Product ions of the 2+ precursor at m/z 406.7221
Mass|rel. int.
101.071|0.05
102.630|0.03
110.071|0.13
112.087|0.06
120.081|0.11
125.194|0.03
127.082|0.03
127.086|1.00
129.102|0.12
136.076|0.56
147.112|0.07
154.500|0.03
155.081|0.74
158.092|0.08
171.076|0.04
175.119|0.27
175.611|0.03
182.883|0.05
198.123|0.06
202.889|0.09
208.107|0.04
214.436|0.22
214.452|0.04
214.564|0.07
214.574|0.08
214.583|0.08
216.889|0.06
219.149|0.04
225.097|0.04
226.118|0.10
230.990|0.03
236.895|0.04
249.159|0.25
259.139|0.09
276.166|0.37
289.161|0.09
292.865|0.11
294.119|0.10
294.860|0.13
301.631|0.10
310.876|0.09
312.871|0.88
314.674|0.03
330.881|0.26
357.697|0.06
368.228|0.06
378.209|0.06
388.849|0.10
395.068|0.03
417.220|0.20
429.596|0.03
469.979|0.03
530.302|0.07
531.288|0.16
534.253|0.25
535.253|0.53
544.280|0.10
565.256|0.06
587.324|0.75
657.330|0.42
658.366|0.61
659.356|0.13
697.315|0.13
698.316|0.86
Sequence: GPAGIQGGR
How sure: confident, 99%
PTMs: none | Molecular formula: C33H57N13O11 | Calculated monoisotopic mass: 811.4300 Da | Precursor mass error: -0.5 ppm | Share of listed intensity explained: 36% | Bond coverage: 7 of 8 | From protein: Collagen type I alpha 2 L homeolog isoform X1 (col1a2.L, A0A1L8FVR5) | Location: 992-1000 | Organism: Xenopus laevis | Order taken from the database: none
Explained peaks: 175.119 (y_1) | 289.161 (y_3) | 417.220 (y_4) | 530.302 (y_5) | 587.324 (y_6) | 658.366 (y_7) | 378.209 (y_8++) | 155.081 (b_2) | 226.118 (b_3) | 158.092 (y_1-NH3) | 208.107 (b_3-H2O) | 127.086 (a_2) | 198.123 (a_3) | 101.071 (imm. Q) | 112.087 (imm. R-NH3)

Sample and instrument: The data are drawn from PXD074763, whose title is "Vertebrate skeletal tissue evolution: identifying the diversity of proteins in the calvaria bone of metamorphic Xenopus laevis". The sample was obtained from Xenopus laevis. Sample details: material: calvaria bone (frontoparietal); time: stage NF60 (metamorphic tadpole). Proteolysis: trypsin. These spectra were measured on Q Exactive HF-X. Charge deconvolution was applied to those fragments whose charge was readable.